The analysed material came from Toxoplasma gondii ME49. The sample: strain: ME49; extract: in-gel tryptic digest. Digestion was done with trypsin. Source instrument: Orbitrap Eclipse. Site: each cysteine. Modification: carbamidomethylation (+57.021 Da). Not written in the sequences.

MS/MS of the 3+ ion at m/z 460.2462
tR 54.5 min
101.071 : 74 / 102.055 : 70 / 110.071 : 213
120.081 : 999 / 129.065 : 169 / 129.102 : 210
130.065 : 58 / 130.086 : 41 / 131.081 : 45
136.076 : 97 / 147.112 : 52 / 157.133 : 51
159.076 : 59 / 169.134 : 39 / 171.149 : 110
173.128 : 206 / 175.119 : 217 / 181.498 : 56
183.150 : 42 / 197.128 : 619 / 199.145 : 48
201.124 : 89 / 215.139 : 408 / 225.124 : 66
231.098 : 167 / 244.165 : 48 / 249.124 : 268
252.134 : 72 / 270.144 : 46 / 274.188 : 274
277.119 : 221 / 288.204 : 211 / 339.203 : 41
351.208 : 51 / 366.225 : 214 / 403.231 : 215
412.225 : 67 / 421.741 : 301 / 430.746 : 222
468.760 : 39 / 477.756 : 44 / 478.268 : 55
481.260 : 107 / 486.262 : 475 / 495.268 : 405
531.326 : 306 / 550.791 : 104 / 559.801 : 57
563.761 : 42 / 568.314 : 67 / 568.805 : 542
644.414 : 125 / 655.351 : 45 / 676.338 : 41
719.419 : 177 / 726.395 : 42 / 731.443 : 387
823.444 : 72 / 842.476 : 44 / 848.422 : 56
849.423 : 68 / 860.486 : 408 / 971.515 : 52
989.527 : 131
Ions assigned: y1 (175.119), y2 (274.188), y3 (403.231), y4 (531.326), y5 (644.414), y6 (731.443), y6^2 (366.225), y7 (860.486), y7^2 (430.746), y8 (989.527), y8^2 (495.268), y9^2 (568.805), y7-18 (842.476), y7-18^2 (421.741), y8-18 (971.515), y8-18^2 (486.262), y9-18^2 (559.801), b2-18 (225.124), a1 (102.055), a2 (215.139), internal-SL-28 (173.128), internal-SL (201.124), internal-FE-28 (249.124), internal-FE (277.119), immonium F (120.081)
Peptide: EIFEESLKEVR, confident
Modified residues: none; Elemental formula: C61H99N15O21; Calculated mass: 1377.7140 Da; Mass error: +2.0 ppm; Intensity explained: 65%; Cleavages seen: 9 of 10; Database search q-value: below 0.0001; Protein: cAMP-dependent protein kinase regulatory subunit (TGME49_242070, A0A125YLM6); Position in protein: 246-256; Species: Toxoplasma gondii